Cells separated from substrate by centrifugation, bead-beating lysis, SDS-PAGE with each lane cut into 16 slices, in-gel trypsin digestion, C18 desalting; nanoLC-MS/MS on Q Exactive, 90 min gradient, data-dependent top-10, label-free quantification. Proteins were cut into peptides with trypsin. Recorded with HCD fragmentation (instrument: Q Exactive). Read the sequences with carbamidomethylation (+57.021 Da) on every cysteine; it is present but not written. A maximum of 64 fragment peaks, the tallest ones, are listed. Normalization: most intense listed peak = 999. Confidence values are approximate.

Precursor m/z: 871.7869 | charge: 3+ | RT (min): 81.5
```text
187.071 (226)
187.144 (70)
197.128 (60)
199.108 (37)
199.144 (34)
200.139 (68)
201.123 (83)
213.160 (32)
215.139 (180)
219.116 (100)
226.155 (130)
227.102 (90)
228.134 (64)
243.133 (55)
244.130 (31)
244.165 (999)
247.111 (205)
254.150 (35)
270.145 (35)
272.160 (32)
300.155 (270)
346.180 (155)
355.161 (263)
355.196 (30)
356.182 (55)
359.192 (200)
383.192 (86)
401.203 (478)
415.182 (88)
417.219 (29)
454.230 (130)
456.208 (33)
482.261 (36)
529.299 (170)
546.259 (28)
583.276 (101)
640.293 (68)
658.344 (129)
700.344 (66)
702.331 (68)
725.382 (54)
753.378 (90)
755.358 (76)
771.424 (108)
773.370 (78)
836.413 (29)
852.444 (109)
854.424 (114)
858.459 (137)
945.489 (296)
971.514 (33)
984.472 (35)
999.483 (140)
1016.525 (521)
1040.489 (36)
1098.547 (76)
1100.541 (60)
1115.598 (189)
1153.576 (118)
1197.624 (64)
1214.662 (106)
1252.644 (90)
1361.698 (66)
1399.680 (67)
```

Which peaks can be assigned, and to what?
ion	m/z
y2+ +PK	244.165
y3+ +D	359.192
y5+ +GL	529.299
y6+ +E	658.344
y7+ +I	771.424
y8+ +S	858.459
y9+ +S	945.489
y10+ +A	1016.525
y11+ +V	1115.598
y12+ +V	1214.662
y13+ +M[Oxidation]	1361.698
b2+ +GE	187.071
b3+ +L	300.155
b4+ +T	401.203
b7+ +PEQ	755.358
b8+ +V	854.424
b10+ +EG	1040.489
b11+ +I	1153.576
b12+ +V	1252.644
b13+ +M[Oxidation]	1399.680
y2-H2O+	226.155
b4-H2O+	383.192
b8-H2O+	836.413
a3+	272.160
int. LT-CO	187.144
int. LT-H2O	197.128
int. TP	199.108
int. VV	199.144
int. QV-CO	200.139
int. SI	201.123
int. IV	213.160
int. LT	215.139
int. VM[Oxidation]-CO	219.116
int. PE	227.102
int. QV	228.134
int. EL	243.133
int. VM[Oxidation]	247.111
int. VM[Oxidation]V	346.180
int. PEQ	355.161
int. EGLD	415.182
int. GIVM[Oxidation]	417.219
int. PEQV	454.230
int. TPEQ	456.208
int. PEQVE	583.276
int. PEQVEG	640.293

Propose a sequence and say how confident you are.
GELTPEQVEGIVM[Oxidation]VVASSIEGLDPK (0.99)